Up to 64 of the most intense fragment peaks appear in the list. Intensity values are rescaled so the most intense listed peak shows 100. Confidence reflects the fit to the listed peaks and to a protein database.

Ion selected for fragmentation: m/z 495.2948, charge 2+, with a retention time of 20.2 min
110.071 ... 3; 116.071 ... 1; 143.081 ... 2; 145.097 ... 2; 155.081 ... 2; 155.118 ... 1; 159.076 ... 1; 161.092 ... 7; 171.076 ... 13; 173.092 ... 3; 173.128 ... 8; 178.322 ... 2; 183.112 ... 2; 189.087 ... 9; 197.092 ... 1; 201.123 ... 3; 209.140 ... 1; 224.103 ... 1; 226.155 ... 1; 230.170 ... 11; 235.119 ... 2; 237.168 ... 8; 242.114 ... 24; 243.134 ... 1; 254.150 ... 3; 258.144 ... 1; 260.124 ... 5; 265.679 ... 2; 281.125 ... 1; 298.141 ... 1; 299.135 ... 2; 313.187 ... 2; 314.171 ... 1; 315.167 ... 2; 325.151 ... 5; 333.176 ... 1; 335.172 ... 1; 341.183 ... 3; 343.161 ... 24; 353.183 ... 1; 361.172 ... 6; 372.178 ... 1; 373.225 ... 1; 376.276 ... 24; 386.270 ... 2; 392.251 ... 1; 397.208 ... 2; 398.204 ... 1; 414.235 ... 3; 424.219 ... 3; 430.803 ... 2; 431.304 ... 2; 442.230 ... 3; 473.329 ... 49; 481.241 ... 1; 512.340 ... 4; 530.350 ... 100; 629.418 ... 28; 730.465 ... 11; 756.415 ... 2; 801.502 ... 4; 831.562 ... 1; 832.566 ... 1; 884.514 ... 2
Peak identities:
y1 +K[TMT6plex] 376.28
y2 +P 473.33
y3 +G 530.35
y4 +V 629.42
y5 +T 730.47
y6 +A 801.50
b2 +TS 189.09
b3 +A 260.12
b4 +T 361.17
y3-H2O 512.34
y6-H2O^2 392.25
b2-H2O 171.08
b3-H2O 242.11
b4-H2O 343.16
b5-H2O 442.23
a2 161.09
a4 333.18
int(AT-CO) 145.10
int(GP) 155.08
int(SA) 159.08
int(AT) 173.09
int(TV-CO) 173.13
int(TV-H2O) 183.11
int(TV) 201.12
int(VGP) 254.15
int(TVG) 258.14
tag ion 230.17
Candidate: TSATVGPK[TMT6plex] (high)
Formula: C40[13C]4H77N10[15N]O14
Calculated mass: 988.5756 Da
Error: -0.6 ppm
Share of listed intensity explained: 83%
Backbone bonds with an ion: 6 of 7
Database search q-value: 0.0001
Source protein: Histone H2AX (H2AX, P16104)
Protein positions: 121-128
Precursor neutral mass: 988.575 Da
Residues whose order the peaks leave open: T1-S2

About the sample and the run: The material is from Homo sapiens. Recorded for this sample: material: cultured cells. The peptides result from digestion with trypsin. The instrument in this experiment was Orbitrap Fusion Lumos; ions were fragmented by HCD.